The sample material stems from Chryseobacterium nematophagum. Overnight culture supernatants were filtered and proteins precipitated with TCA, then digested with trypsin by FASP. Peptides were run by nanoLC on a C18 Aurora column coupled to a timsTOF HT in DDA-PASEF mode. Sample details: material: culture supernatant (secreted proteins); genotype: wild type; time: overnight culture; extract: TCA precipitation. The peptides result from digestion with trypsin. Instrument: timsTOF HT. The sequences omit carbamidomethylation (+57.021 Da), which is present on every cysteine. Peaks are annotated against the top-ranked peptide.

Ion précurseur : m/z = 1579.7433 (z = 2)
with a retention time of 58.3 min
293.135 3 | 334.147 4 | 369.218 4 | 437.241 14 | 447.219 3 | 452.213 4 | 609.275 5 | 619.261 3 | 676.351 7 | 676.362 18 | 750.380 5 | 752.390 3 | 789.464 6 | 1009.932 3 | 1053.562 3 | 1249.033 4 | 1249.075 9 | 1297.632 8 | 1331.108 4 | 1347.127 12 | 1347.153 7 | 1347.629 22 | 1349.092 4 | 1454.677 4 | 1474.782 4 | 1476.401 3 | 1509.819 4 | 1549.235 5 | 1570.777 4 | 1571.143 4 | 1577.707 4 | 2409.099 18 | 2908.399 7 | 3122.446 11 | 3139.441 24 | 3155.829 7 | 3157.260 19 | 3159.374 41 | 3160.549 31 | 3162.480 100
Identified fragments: y7 = 676.362 | y10 = 1053.562 | y12 = 1297.632 | y22 = 2409.099 | y25^2+ = 1347.629 | y27 = 2908.399 | y27^2+ = 1454.677 | b7 = 750.380 | b4-H2O = 447.219
Matches:
#1 YSTLPTSPCGTFTYGQ[Deamidated]VEDYTINIASSGK - 35%
#2 YSTLPTSPCGTFTYGQVEDYTINIASSGK selected as M+1 - 10%